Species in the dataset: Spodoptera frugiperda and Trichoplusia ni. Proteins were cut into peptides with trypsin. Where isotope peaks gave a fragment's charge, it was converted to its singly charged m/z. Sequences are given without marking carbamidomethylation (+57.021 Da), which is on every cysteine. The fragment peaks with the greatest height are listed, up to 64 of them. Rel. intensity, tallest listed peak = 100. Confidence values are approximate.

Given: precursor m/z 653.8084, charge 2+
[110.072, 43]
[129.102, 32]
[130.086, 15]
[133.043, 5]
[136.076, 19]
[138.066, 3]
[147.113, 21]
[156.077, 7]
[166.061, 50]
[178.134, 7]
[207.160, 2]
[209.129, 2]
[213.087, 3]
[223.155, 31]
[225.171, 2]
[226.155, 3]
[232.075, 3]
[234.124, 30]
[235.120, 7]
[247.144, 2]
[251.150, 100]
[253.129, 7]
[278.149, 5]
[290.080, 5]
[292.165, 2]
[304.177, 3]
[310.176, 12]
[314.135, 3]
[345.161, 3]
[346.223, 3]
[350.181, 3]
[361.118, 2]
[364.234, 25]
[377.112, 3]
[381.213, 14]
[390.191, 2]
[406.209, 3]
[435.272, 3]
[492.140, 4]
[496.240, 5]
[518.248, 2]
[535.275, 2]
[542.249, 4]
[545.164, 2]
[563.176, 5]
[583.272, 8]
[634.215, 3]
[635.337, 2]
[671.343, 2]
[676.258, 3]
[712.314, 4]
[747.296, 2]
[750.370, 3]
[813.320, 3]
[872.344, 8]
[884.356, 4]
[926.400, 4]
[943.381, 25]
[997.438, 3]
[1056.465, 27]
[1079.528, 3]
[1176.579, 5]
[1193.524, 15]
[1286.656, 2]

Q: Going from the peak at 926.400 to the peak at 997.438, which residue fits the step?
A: The residue mass of alanine (A) is 71.037, which matches the gap of 71.038.

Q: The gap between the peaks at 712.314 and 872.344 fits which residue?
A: With a residue mass of 160.031, cysteine (C) with carbamidomethylation matches the gap of 160.030.

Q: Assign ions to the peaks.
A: 251.15 b2, 110.07 immonium H, 129.10 y1-H2O, 223.16 a2, 1056.47 y9, 364.23 b3, 943.38 y8, 147.11 y1, 136.08 immonium Y, 1193.52 y10, 130.09 y1-NH3, 381.21 y3, 310.18 y2, 872.34 y7, 583.27 y5, 133.04 immonium C(cam), 496.24 y4, 290.08 int. CE, 926.40 b8, 492.14 int. CESD, 712.31 y6, 346.22 b3-H2O, 232.08 int. AC, 345.16 int. LAC, 997.44 b9, 377.11 int. CES, 435.27 b4, 292.17 y2-H2O, 361.12 int. ACE

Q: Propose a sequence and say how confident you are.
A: {"IHLACESDAYK": "99%"}

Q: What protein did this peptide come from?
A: Nucleolar protein 6 (LOC118273966, A0A9R0EEG6, Spodoptera frugiperda), residues 239 to 249; it is shared, with other genes numbering 1.